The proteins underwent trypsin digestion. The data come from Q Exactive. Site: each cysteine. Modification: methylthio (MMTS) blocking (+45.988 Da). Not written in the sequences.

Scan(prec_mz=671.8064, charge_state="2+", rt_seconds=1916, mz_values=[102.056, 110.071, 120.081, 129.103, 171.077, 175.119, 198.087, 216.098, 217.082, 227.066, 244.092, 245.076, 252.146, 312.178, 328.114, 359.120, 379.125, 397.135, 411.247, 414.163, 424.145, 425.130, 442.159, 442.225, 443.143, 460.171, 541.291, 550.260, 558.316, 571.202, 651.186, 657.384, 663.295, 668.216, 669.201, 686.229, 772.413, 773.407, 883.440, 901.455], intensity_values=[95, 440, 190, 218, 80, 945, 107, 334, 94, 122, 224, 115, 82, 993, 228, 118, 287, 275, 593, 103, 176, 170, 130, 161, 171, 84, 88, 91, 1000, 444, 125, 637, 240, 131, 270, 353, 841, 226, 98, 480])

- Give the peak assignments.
  m/z 102.056: E immonium
m/z 110.071: H immonium
m/z 120.081: F immonium
m/z 175.119: y1+
m/z 198.087: internal TN-H2O
m/z 216.098: internal TN
m/z 217.082: internal DT
m/z 227.066: b2+
m/z 244.092: internal NE
m/z 245.076: internal ED
m/z 312.178: y2+
m/z 328.114: b3+
m/z 359.120: internal NED
m/z 411.247: y3+
m/z 414.163: a4+
m/z 424.145: b4-H2O+
m/z 425.130: b4-NH3+
m/z 442.159: b4+
m/z 442.225: y7-H2O++
m/z 460.171: internal DTNE
m/z 541.291: y4-NH3+
m/z 550.260: y9-NH3++
m/z 558.316: y4+
m/z 571.202: b5+
m/z 657.384: y5+
m/z 663.295: parent-NH3++
m/z 668.216: b6-H2O+
m/z 669.201: b6-NH3+
m/z 686.229: b6+
m/z 772.413: y6+
m/z 883.440: y7-H2O+
m/z 901.455: y7+

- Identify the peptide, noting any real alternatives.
  [-17.0265]-QDTNEDVFVHR
Match probability: 99%

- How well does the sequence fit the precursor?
  Calculated m/z: 671.8047; error: +2.5 ppm.

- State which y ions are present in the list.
  y1, y2, y3, y4, y5, y6 and y7.